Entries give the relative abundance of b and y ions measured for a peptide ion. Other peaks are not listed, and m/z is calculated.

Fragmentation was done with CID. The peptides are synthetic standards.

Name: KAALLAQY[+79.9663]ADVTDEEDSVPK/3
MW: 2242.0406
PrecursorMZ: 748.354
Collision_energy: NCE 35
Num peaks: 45
244.166 14 y(2)
284.694 1 b(6)++
337.671 2 y(6)++
343.234 5 y(3)
384.261 5 b(4)
402.193 1 y(7)++
430.266 4 y(4)
459.706 3 y(8)++
470.239 7 b(8)++
497.345 9 b(5)
505.757 4 b(9)++
510.230 5 y(9)++
545.293 7 y(5)
559.764 3 y(10)++
563.271 13 b(10)++
568.382 5 b(6)
612.805 27 b(11)++
617.278 9 y(11)++
652.796 2 y(12)++
663.329 17 b(12)++
674.336 20 y(6)
696.440 9 b(7)
720.842 33 b(13)++
774.311 3 y(13)++
785.363 9 b(14)++
803.378 12 y(7)
838.340 4 y(14)++
849.885 8 b(15)++
873.859 4 y(15)++
907.398 7 b(16)++
918.405 15 y(8)
930.401 2 y(16)++
939.470 4 b(8)
950.914 17 b(17)++
986.943 6 y(17)++
1000.448 100 b(18)++
1010.507 4 b(9)
1019.453 21 y(9)
1022.462 5 y(18)++
1048.975 7 b(19)++
1057.980 2 y(19)++
1118.521 3 y(10)
1125.534 6 b(10)
1224.602 5 b(11)
1233.548 3 y(11)

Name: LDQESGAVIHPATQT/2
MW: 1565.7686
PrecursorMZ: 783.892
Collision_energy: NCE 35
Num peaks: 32
248.124 3 y(2)
349.172 4 y(3)
357.177 9 b(3)
384.206 1 y(7)++
420.209 2 y(4)
469.259 4 y(9)++
486.219 18 b(4)
517.262 52 y(5)
525.764 1 b(10)++
541.285 2 y(11)++
573.251 14 b(5)
574.291 2 b(11)++
609.809 4 b(12)++
630.273 9 b(6)
654.321 100 y(6)
660.333 7 b(13)++
669.836 43 y(13)++
701.310 39 b(7)
724.362 82 b(14)++
727.350 5 y(14)++
767.405 85 y(7)
800.378 33 b(8)
866.473 97 y(8)
913.463 75 b(9)
937.510 25 y(9)
994.532 51 y(10)
1050.521 75 b(10)
1081.564 60 y(11)
1147.574 1 b(11)
1210.606 17 y(12)
1218.611 17 b(12)
1319.659 18 b(13)

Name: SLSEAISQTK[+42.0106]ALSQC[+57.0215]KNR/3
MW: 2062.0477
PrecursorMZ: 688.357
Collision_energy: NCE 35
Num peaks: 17
201.123 1 b(2)
288.155 2 b(3)
396.693 2 y(6)++
453.235 1 y(7)++
488.235 4 b(5)
573.806 2 y(9)++
577.287 3 y(4)
601.319 4 b(6)
624.330 4 y(10)++
679.862 8 b(13)++
731.875 22 y(12)++
788.417 16 y(13)++
816.410 1 b(8)
823.906 17 b(15)++
888.457 13 y(15)++
931.973 100 y(16)++
944.975 2 b(17)++

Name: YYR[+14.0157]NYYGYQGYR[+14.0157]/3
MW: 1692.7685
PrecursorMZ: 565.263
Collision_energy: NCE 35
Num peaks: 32
189.135 7 y(1)
205.113 1 y(3)++
249.129 1 b(3)++
269.143 6 y(4)++
306.150 1 b(4)++
327.134 5 b(2)
350.674 17 y(5)++
352.198 14 y(2)
379.185 9 y(6)++
387.682 9 b(5)++
409.219 78 y(3)
460.717 23 y(7)++
469.214 27 b(6)++
497.251 5 b(3)
497.725 21 b(7)++
537.278 100 y(4)
542.248 20 y(8)++
579.256 22 b(8)++
599.270 5 y(9)++
611.294 6 b(4)
643.285 44 b(9)++
671.796 9 b(10)++
684.328 13 y(10)++
700.341 20 y(5)
753.328 6 b(11)++
757.363 71 y(6)
765.860 3 y(11)++
774.357 24 b(5)
920.426 7 y(7)
937.420 13 b(6)
994.442 18 b(7)
1157.505 6 b(8)

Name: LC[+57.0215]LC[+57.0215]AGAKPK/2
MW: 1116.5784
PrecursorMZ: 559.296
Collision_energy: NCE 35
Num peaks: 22
244.166 31 y(2)
274.122 45 b(2)
286.182 2 y(6)++
366.197 2 y(7)++
372.261 17 y(3)
387.206 24 b(3)
422.739 10 y(8)++
437.717 8 b(8)++
443.298 9 y(4)
486.244 6 b(9)++
500.319 34 y(5)
502.754 98 y(9)++
547.237 19 b(4)
571.356 29 y(6)
618.274 5 b(5)
675.295 9 b(6)
731.387 87 y(7)
746.332 22 b(7)
844.471 100 y(8)
874.427 16 b(8)
971.480 10 b(9)
1004.502 3 y(9)